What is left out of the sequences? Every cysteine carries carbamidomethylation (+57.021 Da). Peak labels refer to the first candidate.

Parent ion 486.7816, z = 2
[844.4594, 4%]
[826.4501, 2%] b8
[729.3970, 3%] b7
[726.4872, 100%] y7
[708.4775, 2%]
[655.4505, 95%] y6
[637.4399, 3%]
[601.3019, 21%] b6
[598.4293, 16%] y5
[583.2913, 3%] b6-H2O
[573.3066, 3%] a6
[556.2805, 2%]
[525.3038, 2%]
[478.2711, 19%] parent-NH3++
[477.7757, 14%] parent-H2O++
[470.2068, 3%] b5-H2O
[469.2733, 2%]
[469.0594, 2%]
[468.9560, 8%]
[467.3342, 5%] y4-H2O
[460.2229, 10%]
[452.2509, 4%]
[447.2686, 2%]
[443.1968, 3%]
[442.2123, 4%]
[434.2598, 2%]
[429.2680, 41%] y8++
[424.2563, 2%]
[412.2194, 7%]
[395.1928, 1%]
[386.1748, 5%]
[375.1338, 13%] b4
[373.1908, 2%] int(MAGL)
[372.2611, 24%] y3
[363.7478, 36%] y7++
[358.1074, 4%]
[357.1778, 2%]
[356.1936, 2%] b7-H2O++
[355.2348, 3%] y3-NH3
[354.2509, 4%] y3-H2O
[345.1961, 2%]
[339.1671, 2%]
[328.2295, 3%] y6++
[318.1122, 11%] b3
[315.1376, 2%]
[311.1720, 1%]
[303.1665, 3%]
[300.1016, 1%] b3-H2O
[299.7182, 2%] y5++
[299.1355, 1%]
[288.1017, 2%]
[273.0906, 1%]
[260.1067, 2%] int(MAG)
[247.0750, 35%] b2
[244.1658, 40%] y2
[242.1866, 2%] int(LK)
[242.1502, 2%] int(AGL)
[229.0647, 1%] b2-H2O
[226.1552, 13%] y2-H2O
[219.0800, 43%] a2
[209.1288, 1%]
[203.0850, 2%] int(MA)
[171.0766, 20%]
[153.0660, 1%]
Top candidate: DMAGLLKPK, 99%
Error: +1.3 ppm
Cleavages seen: 7 of 8
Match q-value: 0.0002
From protein: Pyruvate carboxylase (pycA, A0A0H3JRU9)

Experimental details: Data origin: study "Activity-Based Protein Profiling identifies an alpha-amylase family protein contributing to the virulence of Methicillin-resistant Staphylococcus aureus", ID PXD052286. Sample: Staphylococcus aureus. The sample: strain: USA300 JE2; material: cells; medium: tryptic soy agar with 100 mM MgCl2; time: 24 h growth; extract: streptavidin enrichment of probe-labelled proteins. Proteins were subjected to digestion with trypsin. Mass spectrometer: LTQ Orbitrap. Fragmentation method: CID.